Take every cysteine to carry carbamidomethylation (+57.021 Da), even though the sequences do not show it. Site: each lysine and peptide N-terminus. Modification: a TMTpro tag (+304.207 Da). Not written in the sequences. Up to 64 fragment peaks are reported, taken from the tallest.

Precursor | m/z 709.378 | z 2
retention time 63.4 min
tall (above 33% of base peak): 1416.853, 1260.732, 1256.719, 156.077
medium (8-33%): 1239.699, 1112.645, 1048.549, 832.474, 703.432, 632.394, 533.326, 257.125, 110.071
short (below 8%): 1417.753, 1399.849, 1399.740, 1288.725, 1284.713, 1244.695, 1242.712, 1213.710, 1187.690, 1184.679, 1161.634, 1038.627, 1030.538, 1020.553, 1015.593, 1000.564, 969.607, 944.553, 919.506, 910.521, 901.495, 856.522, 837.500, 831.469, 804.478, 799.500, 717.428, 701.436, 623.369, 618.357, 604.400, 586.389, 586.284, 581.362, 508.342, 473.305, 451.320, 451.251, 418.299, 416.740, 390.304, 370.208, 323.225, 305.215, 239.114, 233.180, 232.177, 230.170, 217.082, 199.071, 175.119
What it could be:
* LDVAESELTH (prob. 99%)
Modified residues: only the fixed ones
Calculated monoisotopic mass: 1416.7421 Da
Matched intensity: 34%
Backbone bonds with an ion: 9 of 9
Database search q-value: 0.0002
Peak identities: 156.077 -> y1, 1048.549 -> b7, 110.071 -> imm H, 832.474 -> b5, 703.432 -> b4, 257.125 -> y2, 632.394 -> b3, 533.326 -> b2, 418.299 -> b1, 1161.634 -> b8, 919.506 -> b6, 1030.538 -> b7-18, 239.114 -> y2-18, 305.215 -> intact tag, 1417.753 -> prec, 901.495 -> b6-18, 1020.553 -> a7, 390.304 -> a1, 370.208 -> y3, 586.284 -> y5, 604.400 -> a3, 804.478 -> a5

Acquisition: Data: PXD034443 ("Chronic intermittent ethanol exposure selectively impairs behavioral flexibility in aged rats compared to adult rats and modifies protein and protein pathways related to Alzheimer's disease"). The biological source of the sample is Rattus norvegicus. The sample: material: hippocampus; time: aged (70 weeks old at start); tmt mix: ethanol gavage and water gavage rats; fraction: 12. Digestion enzyme: trypsin. Run on Q Exactive HF.